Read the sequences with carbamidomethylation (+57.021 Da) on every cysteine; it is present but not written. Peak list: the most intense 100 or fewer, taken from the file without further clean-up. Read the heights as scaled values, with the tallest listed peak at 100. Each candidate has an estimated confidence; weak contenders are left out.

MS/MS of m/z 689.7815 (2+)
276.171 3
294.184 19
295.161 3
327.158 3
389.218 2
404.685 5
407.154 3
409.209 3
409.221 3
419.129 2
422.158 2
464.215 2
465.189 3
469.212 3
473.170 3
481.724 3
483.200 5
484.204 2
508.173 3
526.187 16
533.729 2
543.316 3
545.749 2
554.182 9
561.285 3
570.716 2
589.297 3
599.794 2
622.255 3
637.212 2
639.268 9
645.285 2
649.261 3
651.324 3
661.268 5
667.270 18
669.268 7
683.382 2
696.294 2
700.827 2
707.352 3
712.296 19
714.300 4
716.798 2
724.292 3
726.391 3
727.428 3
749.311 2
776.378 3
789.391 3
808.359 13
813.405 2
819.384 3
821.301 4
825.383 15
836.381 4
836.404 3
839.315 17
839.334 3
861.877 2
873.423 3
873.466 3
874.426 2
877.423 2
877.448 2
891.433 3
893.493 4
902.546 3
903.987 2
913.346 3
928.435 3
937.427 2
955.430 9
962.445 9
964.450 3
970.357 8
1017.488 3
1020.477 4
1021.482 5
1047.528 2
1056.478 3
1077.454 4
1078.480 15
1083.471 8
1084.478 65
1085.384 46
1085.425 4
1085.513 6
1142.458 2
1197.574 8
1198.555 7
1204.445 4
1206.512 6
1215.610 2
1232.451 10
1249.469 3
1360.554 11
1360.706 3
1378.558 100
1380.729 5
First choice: GDEDHLGDMDFK
Conf.: 99%
Alternatives: nothing close
Mods: none
Elemental formula: C57H83N15O23S
Explained intensity: 50%
Taxon: Escherichia coli
Observed mass: 1377.548 Da
Explained peaks: 294.184 y2, 409.209 y3, 712.296 y6, 825.383 y7, 962.445 y8, 481.724 y8^2, 1077.454 y9, 1206.512 y10, 661.268 y11^2, 554.182 b5, 667.270 b6, 724.292 b7, 839.315 b8, 970.357 b9, 1085.384 b10, 1232.451 b11, 276.171 y2-18, 808.359 y7-17, 404.685 y7-17^2, 649.261 b6-18, 821.301 b8-18, 526.187 a5, 696.294 a7, 1378.558 parent

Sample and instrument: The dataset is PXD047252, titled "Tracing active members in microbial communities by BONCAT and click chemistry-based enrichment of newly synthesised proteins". Species in the dataset: Saccharomyces cerevisiae and Escherichia coli str. K-12 substr. W3110. The proteins were cleaved with trypsin. Acquisition was done on Bruker Daltonics timsTOF series.